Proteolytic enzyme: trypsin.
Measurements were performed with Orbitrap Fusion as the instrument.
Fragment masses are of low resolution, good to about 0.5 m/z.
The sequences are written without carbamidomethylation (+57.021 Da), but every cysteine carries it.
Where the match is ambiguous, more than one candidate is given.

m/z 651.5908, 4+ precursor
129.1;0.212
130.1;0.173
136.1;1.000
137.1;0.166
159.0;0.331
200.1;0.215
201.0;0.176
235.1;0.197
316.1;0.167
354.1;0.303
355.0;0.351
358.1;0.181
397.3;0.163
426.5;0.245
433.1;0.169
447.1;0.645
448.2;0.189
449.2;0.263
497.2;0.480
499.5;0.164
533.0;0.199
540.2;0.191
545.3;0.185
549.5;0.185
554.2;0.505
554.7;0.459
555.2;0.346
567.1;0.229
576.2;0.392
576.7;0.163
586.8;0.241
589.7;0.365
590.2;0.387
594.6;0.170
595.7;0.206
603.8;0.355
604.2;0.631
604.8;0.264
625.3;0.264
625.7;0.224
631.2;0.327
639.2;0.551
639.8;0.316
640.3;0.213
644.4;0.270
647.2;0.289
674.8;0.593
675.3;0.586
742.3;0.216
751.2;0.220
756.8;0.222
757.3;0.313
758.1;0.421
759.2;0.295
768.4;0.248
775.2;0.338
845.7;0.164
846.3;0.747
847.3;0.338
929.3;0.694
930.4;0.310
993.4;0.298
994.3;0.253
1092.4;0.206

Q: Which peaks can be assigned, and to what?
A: y4 = 447.1, y5 +E = 576.2, y6 +A = 647.2, y7 +Q = 775.2, y8 +A = 846.3, y9 +M(+15.99) = 993.4, y10 +V = 1092.4, b6 = 751.2, b9++ +IEN = 554.2, b10++ +V = 603.8, b11++ +A = 639.2, b12++ +A = 674.8, b13++ +Y = 756.8, b15+++ +VM(+15.99) = 586.8, y2-NH3 = 316.1, a1 or y1-H2O = 129.1, b8++ or y9++ = 497.2, imm(Y) = 136.1, imm(W) = 159.0, y4 13C = 448.2, y8 13C = 847.3

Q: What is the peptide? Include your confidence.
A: RLKPQQIENVAAYVM(+15.99)AQAEGGWK
Reliability: confident
Lower-ranked matches: nothing close

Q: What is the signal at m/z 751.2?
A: The peak at m/z 751.2 is the ion b6, which here means the first 6 residues (RLKPQQ), charge 1+.

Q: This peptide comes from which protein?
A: Cytochrome c6 (petJ, Q111R3), residues 109 to 131.

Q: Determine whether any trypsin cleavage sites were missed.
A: Uncut after R1; total 1.